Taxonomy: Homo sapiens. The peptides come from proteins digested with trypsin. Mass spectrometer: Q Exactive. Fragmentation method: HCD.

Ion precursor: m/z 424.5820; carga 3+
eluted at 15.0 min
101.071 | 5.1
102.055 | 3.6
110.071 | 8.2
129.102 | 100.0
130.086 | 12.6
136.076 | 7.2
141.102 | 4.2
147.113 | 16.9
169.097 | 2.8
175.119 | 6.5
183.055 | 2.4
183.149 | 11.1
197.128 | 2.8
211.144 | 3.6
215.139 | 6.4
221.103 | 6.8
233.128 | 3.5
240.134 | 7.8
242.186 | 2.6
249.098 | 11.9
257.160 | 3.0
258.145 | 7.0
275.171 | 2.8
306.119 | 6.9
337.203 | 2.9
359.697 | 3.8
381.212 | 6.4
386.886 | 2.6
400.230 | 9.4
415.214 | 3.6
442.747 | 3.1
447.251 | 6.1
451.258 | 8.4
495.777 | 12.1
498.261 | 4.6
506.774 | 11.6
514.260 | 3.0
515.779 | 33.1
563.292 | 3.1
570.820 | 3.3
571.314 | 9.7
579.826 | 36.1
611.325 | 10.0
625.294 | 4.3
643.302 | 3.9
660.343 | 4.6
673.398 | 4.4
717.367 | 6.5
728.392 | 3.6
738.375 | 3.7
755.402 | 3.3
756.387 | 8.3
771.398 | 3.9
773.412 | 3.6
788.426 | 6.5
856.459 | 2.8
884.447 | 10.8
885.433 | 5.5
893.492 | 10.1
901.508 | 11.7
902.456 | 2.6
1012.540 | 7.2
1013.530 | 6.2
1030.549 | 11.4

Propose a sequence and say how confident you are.
1. IKEIDRELQK (confidence 99%)

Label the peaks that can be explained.
101.071: Q immonium
102.055: E immonium
129.102: y1-H2O
130.086: y1-NH3
147.113: y1
242.186: b2
257.160: y2-H2O
258.145: y2-NH3
275.171: y2
337.203: y5++
386.886: y9+++
442.747: b7++
451.258: y7++
506.774: y8-H2O++
514.260: EIDR internal
515.779: y8++
570.820: y9-H2O++
571.314: y9-NH3++
579.826: y9++
673.398: y5
771.398: y6-NH3
788.426: y6
901.508: y7
1012.540: y8-H2O
1013.530: y8-NH3
1030.549: y8